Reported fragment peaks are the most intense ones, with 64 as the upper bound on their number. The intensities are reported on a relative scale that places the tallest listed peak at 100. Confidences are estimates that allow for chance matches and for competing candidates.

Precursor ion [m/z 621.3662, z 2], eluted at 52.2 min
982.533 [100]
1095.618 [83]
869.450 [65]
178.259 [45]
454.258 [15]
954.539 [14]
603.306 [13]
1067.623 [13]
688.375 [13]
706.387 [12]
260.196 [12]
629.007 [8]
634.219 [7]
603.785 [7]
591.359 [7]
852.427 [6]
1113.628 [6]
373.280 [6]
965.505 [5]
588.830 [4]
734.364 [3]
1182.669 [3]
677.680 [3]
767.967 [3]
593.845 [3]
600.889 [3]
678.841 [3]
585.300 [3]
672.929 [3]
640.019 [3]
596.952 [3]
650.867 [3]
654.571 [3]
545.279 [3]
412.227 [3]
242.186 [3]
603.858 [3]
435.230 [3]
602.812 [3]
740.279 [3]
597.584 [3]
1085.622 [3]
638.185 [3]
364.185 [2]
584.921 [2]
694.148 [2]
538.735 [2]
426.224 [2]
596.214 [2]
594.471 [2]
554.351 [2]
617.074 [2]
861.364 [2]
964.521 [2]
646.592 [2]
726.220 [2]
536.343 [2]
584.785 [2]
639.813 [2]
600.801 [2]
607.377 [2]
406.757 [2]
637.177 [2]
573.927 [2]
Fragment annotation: 260.196 [y2 +LK], 373.280 [y3 +L], 536.343 [y4 +Y], 1085.622 [y9], 706.387 [b6], 869.450 [b7 +Y], 435.230 [b7 2+], 982.533 [b8 +L], 1095.618 [b9 +L], 242.186 [y2-H2O], 688.375 [b6-H2O], 852.427 [b7-NH3], 426.224 [b7-H2O 2+], 964.521 [b8-H2O], 965.505 [b8-NH3], 954.539 [a8], 1067.623 [a9], 364.185 [internal LYS]
Peptide matches:
#1 RLYSVSYLLK (confident, 99%)
Modifications: none | Precursor error: -0.1 ppm | Backbone bonds with an ion: 5 of 9 | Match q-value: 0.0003 | Protein: Filamin-A (FLNA, P21333) | Organism: Homo sapiens | Neutral mass: 1240.718 Da

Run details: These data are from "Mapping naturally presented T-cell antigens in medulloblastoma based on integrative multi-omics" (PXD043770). Species: Homo sapiens. Sample details: material: brain tumor tissue; clinical group: medulloblastoma; extract: HLA class I immunoprecipitation (W6/32). Undigested sample; no protease applied. These are CID spectra acquired on Orbitrap Fusion Lumos.